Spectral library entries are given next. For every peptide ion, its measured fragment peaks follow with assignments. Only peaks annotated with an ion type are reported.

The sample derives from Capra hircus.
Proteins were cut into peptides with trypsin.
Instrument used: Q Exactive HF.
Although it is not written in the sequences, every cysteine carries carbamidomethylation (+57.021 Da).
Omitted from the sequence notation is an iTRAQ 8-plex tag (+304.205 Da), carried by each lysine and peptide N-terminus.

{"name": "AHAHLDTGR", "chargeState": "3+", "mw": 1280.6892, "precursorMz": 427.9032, "peak_list": [[110.071, 999, "imm(H)"], [112.087, 40, "imm(R-NH3)"], [158.093, 75, "y1-NH3"], [175.120, 90, "y1"], [181.108, 78, "int HA-CO"], [209.104, 90, "int HA"], [215.114, 32, "y2-NH3"], [223.156, 49, "int HL-CO"], [229.119, 31, "int LD"], [251.150, 56, "int HL"], [257.155, 84, "b2^2"], [316.163, 41, "y3-NH3"], [333.189, 252, "y3"], [348.252, 29, "a1"], [349.683, 84, "y6^2"], [376.245, 410, "b1"], [431.195, 18, "y4-NH3"], [448.214, 96, "y4"], [485.310, 42, "a2"], [513.303, 107, "b2"], [561.302, 145, "y5"], [584.343, 52, "b3"], [698.357, 48, "y6"], [769.403, 28, "y7"]]}
Match probability: 0.99

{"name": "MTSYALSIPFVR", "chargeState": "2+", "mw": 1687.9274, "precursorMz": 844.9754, "peak_list": [[136.076, 404, "imm(Y)"], [158.093, 144, "y1-NH3"], [175.119, 999, "y1"], [217.134, 253, "int PF-CO"], [245.129, 501, "int PF"], [257.161, 241, "y2-NH3"], [274.188, 112, "y2"], [344.198, 209, "int PFV"], [408.255, 202, "a1"], [436.250, 709, "b1"], [501.282, 828, "y4-NH3"], [518.310, 753, "y4"], [519.289, 125, "b2-H2O"], [537.297, 136, "b2"], [606.319, 138, "b3-H2O"], [624.332, 245, "b3"], [718.434, 312, "y6"], [759.400, 148, "a4"], [769.378, 116, "b4-H2O"], [787.393, 253, "b4"], [831.512, 268, "y7"], [858.430, 419, "b5"], [902.546, 427, "y8"], [971.516, 213, "b6"], [1040.533, 333, "b7-H2O"], [1058.544, 183, "b7"], [1065.609, 301, "y9"], [1152.640, 534, "y10"], [1153.625, 130, "b8-H2O"], [1253.689, 954, "y11"]]}
Match probability: 0.90